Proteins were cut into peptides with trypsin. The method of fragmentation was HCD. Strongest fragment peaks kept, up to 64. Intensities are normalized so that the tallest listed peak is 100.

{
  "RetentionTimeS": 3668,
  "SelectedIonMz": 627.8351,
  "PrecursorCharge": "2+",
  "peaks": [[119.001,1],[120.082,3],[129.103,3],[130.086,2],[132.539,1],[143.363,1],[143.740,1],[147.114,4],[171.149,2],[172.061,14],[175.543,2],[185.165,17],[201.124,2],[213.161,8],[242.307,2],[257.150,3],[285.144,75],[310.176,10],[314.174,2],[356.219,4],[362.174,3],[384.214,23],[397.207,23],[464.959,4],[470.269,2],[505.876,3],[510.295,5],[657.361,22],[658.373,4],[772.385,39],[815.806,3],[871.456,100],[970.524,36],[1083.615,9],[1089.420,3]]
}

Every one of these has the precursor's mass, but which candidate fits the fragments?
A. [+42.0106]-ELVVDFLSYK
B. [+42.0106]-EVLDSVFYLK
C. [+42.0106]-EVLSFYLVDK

[+42.0106]-ELVVDFLSYK, listed as A. Match counts for b and y ions: 12 for A, 5 for B and 5 for C.

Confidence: 99%
Matched peaks:
mz,ion
147.11,y1 +K
310.18,y2 +Y
397.21,y3 +S
510.30,y4 +L
657.36,y5 +F
772.39,y6 +D
871.46,y7 +V
970.52,y8 +V
1083.62,y9 +L
172.06,b1 +[+42.0106]-E
285.14,b2 +L
384.21,b3 +V
129.10,y1-H2O
130.09,y1-NH3
257.15,a2
356.22,a3
185.17,internal-LV-CO
201.12,internal-LS
213.16,internal-LV
314.17,internal-VVD
362.17,internal-VDF
120.08,imm. F